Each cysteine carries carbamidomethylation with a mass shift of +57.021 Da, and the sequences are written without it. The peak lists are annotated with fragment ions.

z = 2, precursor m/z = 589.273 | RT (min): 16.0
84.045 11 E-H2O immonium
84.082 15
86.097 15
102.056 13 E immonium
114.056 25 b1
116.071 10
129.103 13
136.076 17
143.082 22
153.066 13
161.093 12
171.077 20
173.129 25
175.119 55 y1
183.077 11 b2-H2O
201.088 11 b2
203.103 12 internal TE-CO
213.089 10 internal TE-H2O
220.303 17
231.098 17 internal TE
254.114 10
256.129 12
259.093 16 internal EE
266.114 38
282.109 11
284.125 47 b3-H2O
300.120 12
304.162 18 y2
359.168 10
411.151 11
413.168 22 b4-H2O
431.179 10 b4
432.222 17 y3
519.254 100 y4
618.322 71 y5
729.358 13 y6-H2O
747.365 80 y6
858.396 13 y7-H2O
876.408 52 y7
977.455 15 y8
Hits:
1) (ac)-ASTEEVSQER: 99%
PTMs: acetylation on the N-terminus
Molecular formula: C46H76N14O22
Calculated mass: 1176.5259 Da
Matched intensity: 69%
Source protein: Endonuclease ALBA3 (ALBA3, Q8IJX8)
Species: Plasmodium falciparum
Neutral mass: 1176.531 Da
Order not shown by the fragments: none

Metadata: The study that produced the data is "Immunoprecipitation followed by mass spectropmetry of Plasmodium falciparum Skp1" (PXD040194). Derived from Plasmodium falciparum 3D7. Proteolysis was carried out with trypsin. Instrument = Q Exactive HF; fragmentation = HCD.